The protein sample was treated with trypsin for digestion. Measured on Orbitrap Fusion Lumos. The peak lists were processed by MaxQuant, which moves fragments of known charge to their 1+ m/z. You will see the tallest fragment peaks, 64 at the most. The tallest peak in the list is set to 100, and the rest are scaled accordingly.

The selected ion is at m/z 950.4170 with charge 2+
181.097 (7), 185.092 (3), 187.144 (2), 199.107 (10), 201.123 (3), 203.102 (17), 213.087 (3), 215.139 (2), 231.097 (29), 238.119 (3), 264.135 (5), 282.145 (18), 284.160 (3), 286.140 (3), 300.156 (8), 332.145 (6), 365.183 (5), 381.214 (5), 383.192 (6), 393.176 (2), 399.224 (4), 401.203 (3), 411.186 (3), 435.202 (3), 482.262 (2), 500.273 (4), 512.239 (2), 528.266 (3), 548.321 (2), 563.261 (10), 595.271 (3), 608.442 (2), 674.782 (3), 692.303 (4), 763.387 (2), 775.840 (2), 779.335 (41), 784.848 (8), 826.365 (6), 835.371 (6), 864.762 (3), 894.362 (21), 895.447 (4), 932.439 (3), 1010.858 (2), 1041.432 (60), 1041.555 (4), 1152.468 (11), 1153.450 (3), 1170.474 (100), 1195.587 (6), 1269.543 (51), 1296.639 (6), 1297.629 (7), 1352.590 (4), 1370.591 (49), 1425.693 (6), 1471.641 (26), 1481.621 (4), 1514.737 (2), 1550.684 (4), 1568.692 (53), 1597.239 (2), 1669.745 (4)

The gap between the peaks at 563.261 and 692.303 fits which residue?
The gap is 129.042, which matches glutamate (E), residue mass 129.043.

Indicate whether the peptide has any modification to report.
No modifications to list.

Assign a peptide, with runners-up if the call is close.
TETPTTVEFDSEQMER, probability 99%

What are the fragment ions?
435.202 = y3, 563.261 = y4, 692.303 = y5, 779.335 = y6, 894.362 = y7, 1041.432 = y8, 1170.474 = y9, 1269.543 = y10, 1370.591 = y11, 1471.641 = y12, 1568.692 = y13, 784.848 = y13 2+, 1669.745 = y14, 835.371 = y14 2+, 231.097 = b2, 332.145 = b3, 1152.468 = y9-H2O, 1153.450 = y9-NH3, 1352.590 = y11-H2O, 1550.684 = y13-H2O, 775.840 = y13-H2O 2+, 826.365 = y14-H2O 2+, 213.087 = b2-H2O, 411.186 = b4-H2O, 512.239 = b5-H2O, 203.102 = a2, 181.097 = int. TP-H2O, 199.107 = int. TP, 201.123 = int. TV, 282.145 = int. TPT-H2O, 300.156 = int. TPT, 399.224 = int. PTTV, 401.203 = int. TPTT, 528.266 = int. PTTVE

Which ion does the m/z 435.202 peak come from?
Ion: y3. m/z: 435.202. Corresponds to the last 3 residues (MER), charge 1+.

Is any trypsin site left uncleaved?
None were missed.

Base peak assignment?
The annotation at m/z 1170.474 is y9, which stands for the last 9 residues (EFDSEQMER), charge 1+.